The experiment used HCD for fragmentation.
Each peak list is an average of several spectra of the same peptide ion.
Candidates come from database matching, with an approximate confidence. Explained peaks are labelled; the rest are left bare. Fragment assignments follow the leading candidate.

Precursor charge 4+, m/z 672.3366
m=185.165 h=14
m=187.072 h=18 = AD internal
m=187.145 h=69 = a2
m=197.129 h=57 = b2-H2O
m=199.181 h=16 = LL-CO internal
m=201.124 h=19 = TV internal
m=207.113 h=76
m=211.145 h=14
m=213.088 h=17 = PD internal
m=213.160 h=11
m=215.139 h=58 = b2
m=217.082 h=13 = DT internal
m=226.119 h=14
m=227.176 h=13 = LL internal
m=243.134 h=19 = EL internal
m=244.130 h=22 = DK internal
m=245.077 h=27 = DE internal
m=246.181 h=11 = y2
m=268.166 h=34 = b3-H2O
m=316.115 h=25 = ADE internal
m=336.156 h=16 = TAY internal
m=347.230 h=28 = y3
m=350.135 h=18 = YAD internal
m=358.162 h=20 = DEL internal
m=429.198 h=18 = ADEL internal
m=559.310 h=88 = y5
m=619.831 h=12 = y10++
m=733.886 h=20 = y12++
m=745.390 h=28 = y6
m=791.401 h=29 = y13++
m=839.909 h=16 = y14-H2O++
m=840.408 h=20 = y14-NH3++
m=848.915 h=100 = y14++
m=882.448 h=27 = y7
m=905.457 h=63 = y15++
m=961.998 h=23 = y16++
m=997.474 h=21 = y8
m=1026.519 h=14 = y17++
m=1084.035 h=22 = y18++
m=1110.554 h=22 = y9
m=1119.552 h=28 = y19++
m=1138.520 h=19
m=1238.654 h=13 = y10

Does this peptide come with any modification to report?
Yes. Present: deamidation on N10.

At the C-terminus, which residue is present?
Lysine, K.

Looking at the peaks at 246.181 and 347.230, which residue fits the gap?
The peaks are 101.049 apart, matching threonine (T) with residue mass 101.048.

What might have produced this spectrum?
ITAYADELLN[+0.9840]DLDKLDHWPDTVK (confidence 0.99)